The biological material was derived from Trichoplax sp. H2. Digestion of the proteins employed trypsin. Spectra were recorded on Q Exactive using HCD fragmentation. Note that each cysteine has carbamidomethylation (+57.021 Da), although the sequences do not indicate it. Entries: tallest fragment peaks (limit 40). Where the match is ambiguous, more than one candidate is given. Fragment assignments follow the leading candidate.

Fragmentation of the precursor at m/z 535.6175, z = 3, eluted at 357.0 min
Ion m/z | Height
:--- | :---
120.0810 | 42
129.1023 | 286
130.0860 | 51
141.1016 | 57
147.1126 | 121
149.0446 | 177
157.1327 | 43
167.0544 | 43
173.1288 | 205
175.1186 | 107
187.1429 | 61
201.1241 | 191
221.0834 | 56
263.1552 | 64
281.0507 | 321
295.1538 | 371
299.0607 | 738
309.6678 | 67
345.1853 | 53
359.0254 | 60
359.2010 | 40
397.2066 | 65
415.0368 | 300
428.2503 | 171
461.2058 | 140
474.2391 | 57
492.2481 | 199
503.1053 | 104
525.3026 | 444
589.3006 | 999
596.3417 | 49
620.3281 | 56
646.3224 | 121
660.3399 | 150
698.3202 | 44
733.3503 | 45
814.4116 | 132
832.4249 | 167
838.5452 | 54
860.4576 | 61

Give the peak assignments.
y1 +K at 147.1126; y4 +PTM[Oxidation] at 492.2481; y5 +P at 589.3006; y5^2 at 295.1538; y6 +A at 660.3399; y8 +SL at 860.4576; b5 at 646.3224; b7 +VS at 832.4249; y1-H2O at 129.1023; y1-NH3 at 130.0860; y4-CH4SO at 428.2503; y4-H2O at 474.2391; y5-CH4SO at 525.3026; y5-CH4SO^2 at 263.1552; y6-CH4SO at 596.3417; b7-H2O at 814.4116

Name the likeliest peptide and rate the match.
M[Oxidation]QKEIVSLAPPTM[Oxidation]K - 99%

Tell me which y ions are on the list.
y1, y4, y5, y6 and y8.

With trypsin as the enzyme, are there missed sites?
Missed cleavage count: 1; located after K3.

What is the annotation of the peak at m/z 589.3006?
It is y5 at m/z 589.3006: the last 5 residues (PPTMK), charge 1+.